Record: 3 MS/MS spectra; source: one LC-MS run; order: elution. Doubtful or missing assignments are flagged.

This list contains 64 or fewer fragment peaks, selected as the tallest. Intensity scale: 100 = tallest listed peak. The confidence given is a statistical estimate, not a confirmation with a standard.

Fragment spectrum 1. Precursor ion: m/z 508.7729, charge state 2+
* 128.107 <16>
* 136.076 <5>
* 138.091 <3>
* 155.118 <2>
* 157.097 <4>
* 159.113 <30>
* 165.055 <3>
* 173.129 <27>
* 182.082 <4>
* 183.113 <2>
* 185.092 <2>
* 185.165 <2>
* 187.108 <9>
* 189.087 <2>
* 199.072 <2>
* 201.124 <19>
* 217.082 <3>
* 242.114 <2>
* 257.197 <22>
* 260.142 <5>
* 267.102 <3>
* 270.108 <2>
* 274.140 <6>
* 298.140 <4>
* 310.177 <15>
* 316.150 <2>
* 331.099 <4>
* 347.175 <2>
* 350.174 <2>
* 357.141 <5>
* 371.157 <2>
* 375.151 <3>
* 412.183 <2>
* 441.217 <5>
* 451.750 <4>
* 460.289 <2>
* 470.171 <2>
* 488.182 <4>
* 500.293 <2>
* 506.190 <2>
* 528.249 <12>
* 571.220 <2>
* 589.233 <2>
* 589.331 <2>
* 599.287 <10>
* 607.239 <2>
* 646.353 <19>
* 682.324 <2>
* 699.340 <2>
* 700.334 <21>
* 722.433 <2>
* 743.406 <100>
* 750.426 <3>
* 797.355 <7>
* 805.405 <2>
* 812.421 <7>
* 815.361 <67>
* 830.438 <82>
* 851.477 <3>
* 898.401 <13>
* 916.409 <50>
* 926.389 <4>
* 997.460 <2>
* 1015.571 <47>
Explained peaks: y4 460.289, y5 589.331, y6 646.353, y7 743.406, y8 830.438, b2 187.108, b3 274.140, y8-18 812.421, a2 159.113, internal SPG 242.114, internal SPGE 371.157
ID: SVSPGERATL (very likely, 95%)
Measured neutral mass: 1015.531 Da
Order not fixed by the main ion series: S1-V2, R7-L10
Likely also present: VTDTASMKY, charge 2, m/z 508.24; its peaks: y1 182.082, b2 201.124, y2 310.177, b3 316.150, y3 441.217, y4 528.249, y5 599.287, y6 700.334, y7 815.361, y8 916.409

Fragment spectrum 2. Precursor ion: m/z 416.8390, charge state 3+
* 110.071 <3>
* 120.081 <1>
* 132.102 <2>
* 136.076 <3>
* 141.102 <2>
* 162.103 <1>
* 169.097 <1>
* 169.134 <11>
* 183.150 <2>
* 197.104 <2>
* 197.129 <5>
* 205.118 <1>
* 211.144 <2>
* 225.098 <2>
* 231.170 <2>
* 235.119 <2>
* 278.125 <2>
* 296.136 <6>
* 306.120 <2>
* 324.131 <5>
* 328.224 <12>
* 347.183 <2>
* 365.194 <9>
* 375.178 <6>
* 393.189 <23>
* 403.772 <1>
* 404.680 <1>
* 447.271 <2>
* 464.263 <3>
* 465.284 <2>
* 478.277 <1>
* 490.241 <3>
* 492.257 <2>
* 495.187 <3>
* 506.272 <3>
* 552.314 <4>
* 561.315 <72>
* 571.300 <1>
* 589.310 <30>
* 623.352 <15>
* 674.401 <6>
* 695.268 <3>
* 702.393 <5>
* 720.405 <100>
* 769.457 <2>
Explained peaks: nothing assigned
ID: no reliable match
Measured neutral mass: 1247.495 Da

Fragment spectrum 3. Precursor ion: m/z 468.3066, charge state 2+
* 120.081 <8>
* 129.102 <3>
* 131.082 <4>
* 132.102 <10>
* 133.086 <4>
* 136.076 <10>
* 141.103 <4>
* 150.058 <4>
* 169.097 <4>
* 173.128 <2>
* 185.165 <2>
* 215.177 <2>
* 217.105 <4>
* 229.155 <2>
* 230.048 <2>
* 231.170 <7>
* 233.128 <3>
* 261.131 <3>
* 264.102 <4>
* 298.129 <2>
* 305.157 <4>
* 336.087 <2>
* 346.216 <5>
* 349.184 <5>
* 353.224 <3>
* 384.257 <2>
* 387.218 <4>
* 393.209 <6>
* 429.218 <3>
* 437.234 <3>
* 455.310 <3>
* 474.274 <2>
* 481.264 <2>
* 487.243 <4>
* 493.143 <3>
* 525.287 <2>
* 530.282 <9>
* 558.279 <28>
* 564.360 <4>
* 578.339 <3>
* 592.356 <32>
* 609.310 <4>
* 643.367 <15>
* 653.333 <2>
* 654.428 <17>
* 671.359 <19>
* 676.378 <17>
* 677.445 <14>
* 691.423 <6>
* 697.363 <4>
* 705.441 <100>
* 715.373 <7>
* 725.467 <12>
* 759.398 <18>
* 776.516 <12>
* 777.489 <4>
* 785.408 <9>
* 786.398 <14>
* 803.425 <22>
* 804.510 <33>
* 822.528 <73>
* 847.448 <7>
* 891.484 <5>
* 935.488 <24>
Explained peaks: y1 132.102, y2 231.170, y6 654.428, y7 725.467, y8 822.528, b6 592.356, b7 705.441, b7^2 353.224, b8 804.510, a6 564.360, a7 677.445, a8 776.516, internal PA-28 141.103, internal PA 169.097
ID: IPAPRGLVL (very likely, 95%)
Measured neutral mass: 934.599 Da
Order not fixed by the main ion series: P4-G6

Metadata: This sample is of Homo sapiens origin. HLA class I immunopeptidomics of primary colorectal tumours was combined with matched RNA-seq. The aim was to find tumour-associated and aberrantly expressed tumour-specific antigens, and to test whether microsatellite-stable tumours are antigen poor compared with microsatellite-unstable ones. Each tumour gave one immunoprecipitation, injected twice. Recorded for this sample: material: primary tumor tissue (colon); clinical group: colorectal adenocarcinoma; extract: HLA class I peptides (W6/32 immunoprecipitation). Digestion protocol: none (no protease). Instrument = Orbitrap Ascend.